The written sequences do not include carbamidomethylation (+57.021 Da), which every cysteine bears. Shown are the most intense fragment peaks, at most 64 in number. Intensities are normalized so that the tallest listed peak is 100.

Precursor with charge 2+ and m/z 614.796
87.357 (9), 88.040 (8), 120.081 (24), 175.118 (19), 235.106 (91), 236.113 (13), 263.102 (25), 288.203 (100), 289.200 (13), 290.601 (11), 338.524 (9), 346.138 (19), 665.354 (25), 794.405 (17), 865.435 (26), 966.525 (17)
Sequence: DFTAEYVDIR - 99%
Explained intensity: 86%
Backbone bonds with an ion: 6 of 9
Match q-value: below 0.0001
Protein: Proline--tRNA ligase (proS, Q04MI4)
Residues: 413-422
Protein's organism: Streptococcus pneumoniae
Measured neutral mass: 1227.577 Da
Order not shown by the fragments: D1-F2, Y6-D8
Assigned peaks: [(288.203, "y2"), (235.106, "a2"), (865.435, "y7"), (263.102, "b2"), (665.354, "y5"), (120.081, "imm. F"), (346.138, "b3-18"), (175.118, "y1"), (794.405, "y6"), (236.113, "a2 M+1"), (88.040, "a1")]

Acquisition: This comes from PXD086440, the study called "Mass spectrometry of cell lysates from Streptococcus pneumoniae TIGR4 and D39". Species listed for the study: Streptococcus pneumoniae TIGR4 and Streptococcus pneumoniae D39. Cell lysates of Streptococcus pneumoniae strains TIGR4, a TIGR4 prp deletion mutant and D39 were fractionated by size-exclusion chromatography to identify an unknown protease. Protein bands from SDS-PAGE of the collected fractions were excised and identified by LC-MS/MS. Conditions of this sample: strain: D39; genotype: wild type; material: cell lysate; extract: size-exclusion fractions 4-5, >10 kDa, SDS-PAGE band. Proteolysis was carried out with trypsin. Mass spectrometer: Q Exactive HF.